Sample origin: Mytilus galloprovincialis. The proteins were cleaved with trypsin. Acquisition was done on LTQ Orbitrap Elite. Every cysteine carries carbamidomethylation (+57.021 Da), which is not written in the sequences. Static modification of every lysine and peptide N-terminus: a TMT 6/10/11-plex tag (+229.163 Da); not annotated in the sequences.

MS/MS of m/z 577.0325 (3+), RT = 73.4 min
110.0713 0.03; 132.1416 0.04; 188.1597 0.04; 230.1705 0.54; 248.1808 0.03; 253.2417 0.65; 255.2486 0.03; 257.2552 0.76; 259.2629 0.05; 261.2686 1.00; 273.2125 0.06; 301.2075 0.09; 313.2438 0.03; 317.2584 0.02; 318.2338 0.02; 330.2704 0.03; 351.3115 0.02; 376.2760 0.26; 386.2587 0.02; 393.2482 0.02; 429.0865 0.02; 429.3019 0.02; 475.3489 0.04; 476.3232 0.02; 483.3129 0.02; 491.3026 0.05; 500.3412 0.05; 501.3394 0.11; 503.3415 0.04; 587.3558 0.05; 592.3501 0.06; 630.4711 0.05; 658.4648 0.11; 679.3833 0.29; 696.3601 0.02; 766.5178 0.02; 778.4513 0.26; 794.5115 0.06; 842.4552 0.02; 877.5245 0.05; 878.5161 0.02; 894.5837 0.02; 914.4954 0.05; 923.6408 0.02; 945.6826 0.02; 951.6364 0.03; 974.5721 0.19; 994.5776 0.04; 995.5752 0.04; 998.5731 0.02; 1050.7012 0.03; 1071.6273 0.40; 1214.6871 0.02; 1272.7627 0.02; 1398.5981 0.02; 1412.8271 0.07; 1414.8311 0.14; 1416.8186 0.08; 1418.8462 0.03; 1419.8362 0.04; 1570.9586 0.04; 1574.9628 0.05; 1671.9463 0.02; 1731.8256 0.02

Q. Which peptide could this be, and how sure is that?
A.
- AKPPVVSTDK (confidence 99%)

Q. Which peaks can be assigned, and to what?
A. 230.1705 intact tag, 273.2125 a1, 301.2075 b1, 376.2760 y1, 393.2482 PPVV internal, 476.3232 b5++, 491.3026 y2, 592.3501 y3, 630.4711 a2, 658.4648 b2, 679.3833 y4, 778.4513 y5, 877.5245 y6, 923.6408 a5, 951.6364 b5, 974.5721 y7, 1050.7012 b6, 1071.6273 y8

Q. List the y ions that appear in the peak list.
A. y1, y2, y3, y4, y5, y6, y7 and y8.

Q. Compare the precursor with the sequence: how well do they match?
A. theoretical_mz=577.0324; error=+0.2 ppm.

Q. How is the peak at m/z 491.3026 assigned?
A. mz=491.3026; ion=y2; description=the last 2 residues (DK), charge 1+

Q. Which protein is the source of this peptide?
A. Uncharacterized protein (MGAL_10B091645, A0A8B6GPV5), residues 444 to 453.